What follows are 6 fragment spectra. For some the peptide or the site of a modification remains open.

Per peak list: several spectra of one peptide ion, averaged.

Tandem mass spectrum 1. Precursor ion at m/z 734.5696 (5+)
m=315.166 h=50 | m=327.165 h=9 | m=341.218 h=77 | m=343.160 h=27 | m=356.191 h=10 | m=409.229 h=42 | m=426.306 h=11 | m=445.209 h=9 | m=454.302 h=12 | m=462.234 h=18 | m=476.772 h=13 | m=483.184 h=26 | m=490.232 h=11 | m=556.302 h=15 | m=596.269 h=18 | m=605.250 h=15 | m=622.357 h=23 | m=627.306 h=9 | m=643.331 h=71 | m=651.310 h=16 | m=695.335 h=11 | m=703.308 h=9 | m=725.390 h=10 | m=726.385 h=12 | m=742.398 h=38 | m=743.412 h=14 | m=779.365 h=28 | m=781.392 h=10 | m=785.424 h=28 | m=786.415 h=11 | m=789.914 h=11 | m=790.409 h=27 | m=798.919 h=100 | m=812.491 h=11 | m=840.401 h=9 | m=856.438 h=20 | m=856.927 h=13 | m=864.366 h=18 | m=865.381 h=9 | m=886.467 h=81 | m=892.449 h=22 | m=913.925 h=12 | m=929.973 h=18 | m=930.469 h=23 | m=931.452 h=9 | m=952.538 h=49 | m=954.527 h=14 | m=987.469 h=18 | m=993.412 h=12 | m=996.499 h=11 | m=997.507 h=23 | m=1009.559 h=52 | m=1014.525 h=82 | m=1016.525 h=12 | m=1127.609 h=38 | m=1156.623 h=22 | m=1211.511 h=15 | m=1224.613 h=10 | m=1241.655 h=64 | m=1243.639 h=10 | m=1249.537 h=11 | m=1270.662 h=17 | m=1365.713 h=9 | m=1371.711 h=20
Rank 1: VLHSAWLNSHYQTGLKN(+0.98)LLDTAVLEGTDEESAR - speculative, 35%; or VLHSAWLN(+0.98)SHYQTGLKNLLDTAVLEGTDEESAR - speculative, 25%
Peak labels for the first candidate:
m=315.166 h=50 y3-H2O | m=327.165 h=9 ? | m=341.218 h=77 ? | m=343.160 h=27 ? | m=356.191 h=10 ? | m=409.229 h=42 ? | m=426.306 h=11 ? | m=445.209 h=9 y4-NH3 | m=454.302 h=12 ? | m=462.234 h=18 y4 | m=476.772 h=13 ? | m=483.184 h=26 ? | m=490.232 h=11 ? | m=556.302 h=15 ? | m=596.269 h=18 ? | m=605.250 h=15 ? | m=622.357 h=23 ? | m=627.306 h=9 ? | m=643.331 h=71 ? | m=651.310 h=16 ? | m=695.335 h=11 ? | m=703.308 h=9 ? | m=725.390 h=10 ? | m=726.385 h=12 b19+++ | m=742.398 h=38 ? | m=743.412 h=14 ? | m=779.365 h=28 ? | m=781.392 h=10 ? | m=785.424 h=28 ? | m=786.415 h=11 ? | m=789.914 h=11 ? | m=790.409 h=27 ? | m=798.919 h=100 ? | m=812.491 h=11 ? | m=840.401 h=9 ? | m=856.438 h=20 ? | m=856.927 h=13 ? | m=864.366 h=18 y8 | m=865.381 h=9 y8 isotope | m=886.467 h=81 ? | m=892.449 h=22 ? | m=913.925 h=12 ? | m=929.973 h=18 ? | m=930.469 h=23 ? | m=931.452 h=9 ? | m=952.538 h=49 ? | m=954.527 h=14 ? | m=987.469 h=18 ? | m=993.412 h=12 y9 | m=996.499 h=11 ? | m=997.507 h=23 ? | m=1009.559 h=52 ? | m=1014.525 h=82 ? | m=1016.525 h=12 ? | m=1127.609 h=38 b10-H2O | m=1156.623 h=22 ? | m=1211.511 h=15 ? | m=1224.613 h=10 ? | m=1241.655 h=64 ? | m=1243.639 h=10 ? | m=1249.537 h=11 ? | m=1270.662 h=17 ? | m=1365.713 h=9 y25-H2O++ | m=1371.711 h=20 ?

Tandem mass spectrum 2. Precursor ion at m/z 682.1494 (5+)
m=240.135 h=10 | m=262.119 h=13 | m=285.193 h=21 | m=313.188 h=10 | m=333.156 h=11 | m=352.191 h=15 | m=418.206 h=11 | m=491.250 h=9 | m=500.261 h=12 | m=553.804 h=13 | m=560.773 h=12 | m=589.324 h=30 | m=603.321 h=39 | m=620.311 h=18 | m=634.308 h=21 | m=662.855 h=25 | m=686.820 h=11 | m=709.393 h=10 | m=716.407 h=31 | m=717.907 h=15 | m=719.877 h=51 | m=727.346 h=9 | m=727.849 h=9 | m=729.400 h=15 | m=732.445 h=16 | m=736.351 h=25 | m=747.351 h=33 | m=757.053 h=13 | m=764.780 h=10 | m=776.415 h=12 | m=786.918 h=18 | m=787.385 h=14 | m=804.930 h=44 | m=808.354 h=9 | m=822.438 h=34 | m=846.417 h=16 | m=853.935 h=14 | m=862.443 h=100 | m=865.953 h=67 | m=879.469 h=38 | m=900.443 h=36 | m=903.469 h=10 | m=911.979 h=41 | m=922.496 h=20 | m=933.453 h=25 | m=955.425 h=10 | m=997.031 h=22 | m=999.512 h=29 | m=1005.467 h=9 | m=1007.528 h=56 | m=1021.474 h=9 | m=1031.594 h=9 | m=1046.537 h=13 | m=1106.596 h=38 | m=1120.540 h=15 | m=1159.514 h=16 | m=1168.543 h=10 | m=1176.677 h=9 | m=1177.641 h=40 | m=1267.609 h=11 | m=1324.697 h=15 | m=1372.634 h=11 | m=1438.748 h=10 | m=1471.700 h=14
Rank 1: VGGVATYRNSN(+0.98)FFGLVDGLNFAVQYLGKNER - tentative, 55%; or VGGVATYRN(+0.98)SNFFGLVDGLNFAVQYLGKNER - tentative, 45%
Peak labels for the first candidate:
m=240.135 h=10 ? | m=262.119 h=13 internal-NF | m=285.193 h=21 a4 | m=313.188 h=10 b4 | m=333.156 h=11 internal-NFA | m=352.191 h=15 ? | m=418.206 h=11 y3 | m=491.250 h=9 ? | m=500.261 h=12 ? | m=553.804 h=13 y9++ | m=560.773 h=12 b11++ | m=589.324 h=30 y10++ | m=603.321 h=39 y5 | m=620.311 h=18 ? | m=634.308 h=21 b12++ | m=662.855 h=25 y11++ | m=686.820 h=11 ? | m=709.393 h=10 ? | m=716.407 h=31 y6 | m=717.907 h=15 ? | m=719.877 h=51 y12++ | m=727.346 h=9 b14-H2O++ | m=727.849 h=9 b14-H2O++ isotope | m=729.400 h=15 ? | m=732.445 h=16 ? | m=736.351 h=25 b14++ | m=747.351 h=33 ? | m=757.053 h=13 ? | m=764.780 h=10 ? | m=776.415 h=12 y13++ | m=786.918 h=18 ? | m=787.385 h=14 ? | m=804.930 h=44 y14++ | m=808.354 h=9 ? | m=822.438 h=34 ? | m=846.417 h=16 ? | m=853.935 h=14 y15-NH3++ | m=862.443 h=100 y15++ | m=865.953 h=67 ? | m=879.469 h=38 y7 | m=900.443 h=36 ? | m=903.469 h=10 y16-NH3++ | m=911.979 h=41 y16++ | m=922.496 h=20 ? | m=933.453 h=25 ? | m=955.425 h=10 ? | m=997.031 h=22 y18++ | m=999.512 h=29 ? | m=1005.467 h=9 ? | m=1007.528 h=56 y8 | m=1021.474 h=9 ? | m=1031.594 h=9 ? | m=1046.537 h=13 ? | m=1106.596 h=38 y9 | m=1120.540 h=15 b11 | m=1159.514 h=16 ? | m=1168.543 h=10 ? | m=1176.677 h=9 ? | m=1177.641 h=40 y10 | m=1267.609 h=11 b12 | m=1324.697 h=15 y11 | m=1372.634 h=11 ? | m=1438.748 h=10 y12 | m=1471.700 h=14 b14

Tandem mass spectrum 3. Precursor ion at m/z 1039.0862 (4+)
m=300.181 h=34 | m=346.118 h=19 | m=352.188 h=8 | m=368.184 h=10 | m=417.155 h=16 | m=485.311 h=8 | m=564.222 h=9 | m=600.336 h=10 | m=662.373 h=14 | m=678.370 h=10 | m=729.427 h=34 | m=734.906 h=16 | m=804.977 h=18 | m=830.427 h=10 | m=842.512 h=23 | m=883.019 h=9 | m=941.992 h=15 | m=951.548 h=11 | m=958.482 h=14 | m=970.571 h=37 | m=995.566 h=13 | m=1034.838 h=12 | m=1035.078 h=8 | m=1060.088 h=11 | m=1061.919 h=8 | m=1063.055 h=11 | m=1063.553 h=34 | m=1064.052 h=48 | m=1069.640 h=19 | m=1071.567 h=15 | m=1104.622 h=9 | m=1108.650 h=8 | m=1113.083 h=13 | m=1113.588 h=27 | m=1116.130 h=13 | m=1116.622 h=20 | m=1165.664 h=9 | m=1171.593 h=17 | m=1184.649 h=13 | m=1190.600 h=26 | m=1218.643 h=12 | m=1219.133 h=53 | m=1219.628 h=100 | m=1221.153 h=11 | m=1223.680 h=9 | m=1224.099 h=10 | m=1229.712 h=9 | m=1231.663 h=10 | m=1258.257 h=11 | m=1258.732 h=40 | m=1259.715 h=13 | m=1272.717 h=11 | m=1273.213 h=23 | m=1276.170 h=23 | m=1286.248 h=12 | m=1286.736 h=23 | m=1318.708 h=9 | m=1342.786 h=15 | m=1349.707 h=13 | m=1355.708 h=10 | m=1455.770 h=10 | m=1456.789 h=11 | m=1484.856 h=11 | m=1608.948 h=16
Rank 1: VGSKIDTEGALLGN(+0.98)IILQVLESHGVPTVNKVQLGTTPVVR - good, 90%; or VGSKIDTEGALLGNIILQ(+0.98)VLESHGVPTVNKVQLGTTPVVR - speculative, 5%
Peak labels for the first candidate:
m=300.181 h=34 ? | m=346.118 h=19 ? | m=352.188 h=8 ? | m=368.184 h=10 ? | m=417.155 h=16 ? | m=485.311 h=8 b5 | m=564.222 h=9 ? | m=600.336 h=10 b6 | m=662.373 h=14 ? | m=678.370 h=10 ? | m=729.427 h=34 y7 | m=734.906 h=16 ? | m=804.977 h=18 y15++ | m=830.427 h=10 b8 | m=842.512 h=23 y8 | m=883.019 h=9 y17++ | m=941.992 h=15 ? | m=951.548 h=11 y18++ | m=958.482 h=14 b10 | m=970.571 h=37 y9 | m=995.566 h=13 ? | m=1034.838 h=12 precursor-NH3++++ | m=1035.078 h=8 precursor-NH3++++ isotope | m=1060.088 h=11 ? | m=1061.919 h=8 b31+++ | m=1063.055 h=11 ? | m=1063.553 h=34 ? | m=1064.052 h=48 ? | m=1069.640 h=19 y10 | m=1071.567 h=15 b11 | m=1104.622 h=9 b32+++ | m=1108.650 h=8 y32+++ | m=1113.083 h=13 ? | m=1113.588 h=27 ? | m=1116.130 h=13 y21++ | m=1116.622 h=20 y21++ isotope | m=1165.664 h=9 y22++ | m=1171.593 h=17 ? | m=1184.649 h=13 b12 | m=1190.600 h=26 ? | m=1218.643 h=12 ? | m=1219.133 h=53 ? | m=1219.628 h=100 ? | m=1221.153 h=11 ? | m=1223.680 h=9 b24++ | m=1224.099 h=10 ? | m=1229.712 h=9 y23++ | m=1231.663 h=10 ? | m=1258.257 h=11 ? | m=1258.732 h=40 ? | m=1259.715 h=13 ? | m=1272.717 h=11 ? | m=1273.213 h=23 b25++ | m=1276.170 h=23 ? | m=1286.248 h=12 y24++ | m=1286.736 h=23 y24++ isotope | m=1318.708 h=9 ? | m=1342.786 h=15 y25++ | m=1349.707 h=13 ? | m=1355.708 h=10 ? | m=1455.770 h=10 ? | m=1456.789 h=11 ? | m=1484.856 h=11 ? | m=1608.948 h=16 y15

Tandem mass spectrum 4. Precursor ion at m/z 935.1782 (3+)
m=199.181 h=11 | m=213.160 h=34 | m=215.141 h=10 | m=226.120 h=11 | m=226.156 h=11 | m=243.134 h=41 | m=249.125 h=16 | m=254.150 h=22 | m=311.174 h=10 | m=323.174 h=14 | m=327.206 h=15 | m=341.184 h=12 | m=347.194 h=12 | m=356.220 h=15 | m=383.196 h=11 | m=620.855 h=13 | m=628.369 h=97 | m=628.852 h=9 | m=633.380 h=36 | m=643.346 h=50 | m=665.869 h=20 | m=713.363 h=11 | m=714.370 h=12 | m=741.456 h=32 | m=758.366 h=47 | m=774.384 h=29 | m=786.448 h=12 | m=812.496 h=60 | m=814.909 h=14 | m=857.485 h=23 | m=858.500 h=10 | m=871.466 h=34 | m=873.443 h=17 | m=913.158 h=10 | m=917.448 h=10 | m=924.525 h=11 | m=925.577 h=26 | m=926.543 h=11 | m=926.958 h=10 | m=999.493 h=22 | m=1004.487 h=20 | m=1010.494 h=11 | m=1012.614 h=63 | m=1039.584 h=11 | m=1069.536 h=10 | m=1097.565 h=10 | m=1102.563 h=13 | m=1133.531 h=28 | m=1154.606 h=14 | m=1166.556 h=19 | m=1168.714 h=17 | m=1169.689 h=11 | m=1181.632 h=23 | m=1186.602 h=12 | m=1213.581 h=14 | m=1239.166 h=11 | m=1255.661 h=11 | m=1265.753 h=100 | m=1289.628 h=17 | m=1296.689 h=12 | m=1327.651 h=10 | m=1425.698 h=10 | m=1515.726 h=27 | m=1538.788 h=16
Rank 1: VLNNGDLGENKGVN(+0.98)LPGVSIALPALAEK - tentative, 40%; or VLNN(+0.98)GDLGENKGVNLPGVSIALPALAEK - speculative, 25%; or VLNNGDLGEN(+0.98)KGVNLPGVSIALPALAEK - speculative, 25%
Peak labels for the first candidate:
m=199.181 h=11 ? | m=213.160 h=34 b2 | m=215.141 h=10 ? | m=226.120 h=11 ? | m=226.156 h=11 ? | m=243.134 h=41 ? | m=249.125 h=16 ? | m=254.150 h=22 internal-PGV | m=311.174 h=10 ? | m=323.174 h=14 ? | m=327.206 h=15 b3 | m=341.184 h=12 internal-PGVS | m=347.194 h=12 y3 | m=356.220 h=15 ? | m=383.196 h=11 internal-N(+0.98)LPG | m=620.855 h=13 ? | m=628.369 h=97 y6 | m=628.852 h=9 ? | m=633.380 h=36 y13++ | m=643.346 h=50 ? | m=665.869 h=20 ? | m=713.363 h=11 b14++ | m=714.370 h=12 ? | m=741.456 h=32 y7 | m=758.366 h=47 ? | m=774.384 h=29 ? | m=786.448 h=12 ? | m=812.496 h=60 y8 | m=814.909 h=14 ? | m=857.485 h=23 ? | m=858.500 h=10 ? | m=871.466 h=34 ? | m=873.443 h=17 ? | m=913.158 h=10 ? | m=917.448 h=10 ? | m=924.525 h=11 ? | m=925.577 h=26 y9 | m=926.543 h=11 ? | m=926.958 h=10 ? | m=999.493 h=22 ? | m=1004.487 h=20 ? | m=1010.494 h=11 ? | m=1012.614 h=63 y10 | m=1039.584 h=11 y21++ | m=1069.536 h=10 ? | m=1097.565 h=10 ? | m=1102.563 h=13 ? | m=1133.531 h=28 ? | m=1154.606 h=14 b11 | m=1166.556 h=19 ? | m=1168.714 h=17 y12 | m=1169.689 h=11 ? | m=1181.632 h=23 ? | m=1186.602 h=12 ? | m=1213.581 h=14 ? | m=1239.166 h=11 y25++ | m=1255.661 h=11 ? | m=1265.753 h=100 y13 | m=1289.628 h=17 ? | m=1296.689 h=12 ? | m=1327.651 h=10 ? | m=1425.698 h=10 b14 | m=1515.726 h=27 ? | m=1538.788 h=16 b15

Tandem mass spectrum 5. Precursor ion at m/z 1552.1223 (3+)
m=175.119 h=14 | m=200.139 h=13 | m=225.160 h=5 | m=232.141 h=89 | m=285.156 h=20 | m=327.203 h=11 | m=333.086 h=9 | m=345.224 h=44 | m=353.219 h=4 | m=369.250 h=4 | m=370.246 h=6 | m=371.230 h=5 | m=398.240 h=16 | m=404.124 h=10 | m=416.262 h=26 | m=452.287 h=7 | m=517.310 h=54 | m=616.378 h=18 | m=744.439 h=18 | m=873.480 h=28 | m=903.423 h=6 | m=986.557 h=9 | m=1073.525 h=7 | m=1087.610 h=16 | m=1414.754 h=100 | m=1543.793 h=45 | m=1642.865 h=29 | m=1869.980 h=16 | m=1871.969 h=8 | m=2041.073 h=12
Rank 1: VAVVTGC(+57.02)DTGLGQGMALGLAQAGC(+57.02)DIVGINIVEPTETIEQVTALGR - good, 90%
Peak labels:
m=175.119 h=14 y1 | m=200.139 h=13 ? | m=225.160 h=5 ? | m=232.141 h=89 y2 | m=285.156 h=20 internal-GIN | m=327.203 h=11 internal-NIV | m=333.086 h=9 internal-GC(+57.02)D | m=345.224 h=44 y3 | m=353.219 h=4 ? | m=369.250 h=4 b4 | m=370.246 h=6 ? | m=371.230 h=5 internal-AVVT | m=398.240 h=16 internal-GINI | m=404.124 h=10 internal-AGC(+57.02)D | m=416.262 h=26 y4 | m=452.287 h=7 b5-H2O | m=517.310 h=54 y5 | m=616.378 h=18 y6 | m=744.439 h=18 y7 | m=873.480 h=28 y8 | m=903.423 h=6 b9 | m=986.557 h=9 y9 | m=1073.525 h=7 b11 | m=1087.610 h=16 y10 | m=1414.754 h=100 y13 | m=1543.793 h=45 y14 | m=1642.865 h=29 y15 | m=1869.980 h=16 y17 | m=1871.969 h=8 ? | m=2041.073 h=12 ?

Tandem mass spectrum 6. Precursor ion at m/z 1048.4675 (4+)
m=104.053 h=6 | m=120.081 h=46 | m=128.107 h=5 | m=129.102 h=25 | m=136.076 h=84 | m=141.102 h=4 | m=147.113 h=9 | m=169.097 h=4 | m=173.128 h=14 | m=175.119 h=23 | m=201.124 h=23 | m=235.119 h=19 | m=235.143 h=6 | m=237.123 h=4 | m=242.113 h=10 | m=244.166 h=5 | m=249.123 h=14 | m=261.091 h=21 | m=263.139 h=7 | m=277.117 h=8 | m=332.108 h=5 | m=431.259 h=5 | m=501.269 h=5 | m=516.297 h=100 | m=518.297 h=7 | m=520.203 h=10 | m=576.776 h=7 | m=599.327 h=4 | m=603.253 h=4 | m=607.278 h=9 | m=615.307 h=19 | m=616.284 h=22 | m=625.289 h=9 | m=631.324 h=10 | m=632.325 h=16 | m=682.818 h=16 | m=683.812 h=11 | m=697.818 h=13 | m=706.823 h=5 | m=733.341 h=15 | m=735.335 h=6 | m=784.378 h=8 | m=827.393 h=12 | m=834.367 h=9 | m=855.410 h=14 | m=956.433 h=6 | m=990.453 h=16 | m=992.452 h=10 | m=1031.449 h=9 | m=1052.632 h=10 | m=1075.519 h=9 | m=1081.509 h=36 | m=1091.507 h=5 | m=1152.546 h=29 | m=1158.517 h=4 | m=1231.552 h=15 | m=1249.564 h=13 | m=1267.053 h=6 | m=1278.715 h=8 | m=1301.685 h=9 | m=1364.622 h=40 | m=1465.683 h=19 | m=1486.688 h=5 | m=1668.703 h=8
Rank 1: VTGDKN(+0.98)PDYTGTYVFTN(+0.98)DFAALMSDTPDAPESHDPLMR - good, 90%
Peak labels:
m=104.053 h=6 imm. M | m=120.081 h=46 imm. F | m=128.107 h=5 ? | m=129.102 h=25 ? | m=136.076 h=84 imm. Y | m=141.102 h=4 internal-AP-CO | m=147.113 h=9 ? | m=169.097 h=4 internal-AP | m=173.128 h=14 a2 | m=175.119 h=23 y1 | m=201.124 h=23 b2 | m=235.119 h=19 ? | m=235.143 h=6 internal-YV-CO | m=237.123 h=4 ? | m=242.113 h=10 ? | m=244.166 h=5 ? | m=249.123 h=14 internal-FT | m=261.091 h=21 ? | m=263.139 h=7 internal-YV | m=277.117 h=8 ? | m=332.108 h=5 internal-TN(+0.98)D | m=431.259 h=5 ? | m=501.269 h=5 b5 | m=516.297 h=100 y4 | m=518.297 h=7 ? | m=520.203 h=10 ? | m=576.776 h=7 y10++ | m=599.327 h=4 ? | m=603.253 h=4 ? | m=607.278 h=9 ? | m=615.307 h=19 ? | m=616.284 h=22 ? | m=625.289 h=9 y11-H2O++ | m=631.324 h=10 y5 | m=632.325 h=16 ? | m=682.818 h=16 y12++ | m=683.812 h=11 ? | m=697.818 h=13 ? | m=706.823 h=5 ? | m=733.341 h=15 y13++ | m=735.335 h=6 ? | m=784.378 h=8 ? | m=827.393 h=12 ? | m=834.367 h=9 y15++ | m=855.410 h=14 y7 | m=956.433 h=6 y17++ | m=990.453 h=16 ? | m=992.452 h=10 ? | m=1031.449 h=9 ? | m=1052.632 h=10 ? | m=1075.519 h=9 ? | m=1081.509 h=36 y9 | m=1091.507 h=5 ? | m=1152.546 h=29 y10 | m=1158.517 h=4 y21++ | m=1231.552 h=15 ? | m=1249.564 h=13 y11-H2O | m=1267.053 h=6 ? | m=1278.715 h=8 ? | m=1301.685 h=9 ? | m=1364.622 h=40 y12 | m=1465.683 h=19 y13 | m=1486.688 h=5 ? | m=1668.703 h=8 ?

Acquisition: The specimen is from Escherichia coli. The data were collected using HCD fragmentation.